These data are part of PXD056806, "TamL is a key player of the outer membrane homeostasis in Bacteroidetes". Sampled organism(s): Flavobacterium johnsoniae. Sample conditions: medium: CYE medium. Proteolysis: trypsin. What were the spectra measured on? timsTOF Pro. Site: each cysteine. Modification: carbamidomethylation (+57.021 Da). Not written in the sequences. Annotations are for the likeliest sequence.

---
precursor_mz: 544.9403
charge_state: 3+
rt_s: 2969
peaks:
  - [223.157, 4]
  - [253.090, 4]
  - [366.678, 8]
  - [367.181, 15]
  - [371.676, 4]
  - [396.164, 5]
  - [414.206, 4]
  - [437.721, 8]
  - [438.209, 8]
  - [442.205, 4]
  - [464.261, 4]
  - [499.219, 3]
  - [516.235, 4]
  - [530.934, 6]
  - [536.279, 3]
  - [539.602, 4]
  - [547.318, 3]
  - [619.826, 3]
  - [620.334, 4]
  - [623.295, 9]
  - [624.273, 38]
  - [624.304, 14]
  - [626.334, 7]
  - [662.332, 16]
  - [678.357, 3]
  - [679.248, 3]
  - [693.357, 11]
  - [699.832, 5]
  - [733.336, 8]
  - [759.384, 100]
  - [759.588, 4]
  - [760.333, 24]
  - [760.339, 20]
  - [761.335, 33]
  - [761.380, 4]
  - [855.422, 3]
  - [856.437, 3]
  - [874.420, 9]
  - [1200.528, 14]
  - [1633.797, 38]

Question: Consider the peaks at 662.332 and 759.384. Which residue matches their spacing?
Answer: For a gap of 97.052, the match is proline (P), with residue mass 97.053.

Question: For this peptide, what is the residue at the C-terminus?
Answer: Lysine, i.e. K.

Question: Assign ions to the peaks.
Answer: 253.09 internal DH; 371.68 y7-NH3 2+; 396.16 b3; 437.72 b7 2+; 624.27 b5; 662.33 y6; 733.34 a6; 759.38 y7; 761.34 b6; 761.38 y13 2+; 874.42 b7

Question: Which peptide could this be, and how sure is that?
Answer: (-17.03)-QHFIDHLPDDITAK
Confidence: 99%

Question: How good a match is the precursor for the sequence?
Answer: The calculated m/z is 544.9387, so the error is +2.9 ppm.

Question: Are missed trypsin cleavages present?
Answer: None were missed.

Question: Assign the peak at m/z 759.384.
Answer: The peak at m/z 759.384 comes from y7, that is, the last 7 residues (PDDITAK), charge 1+.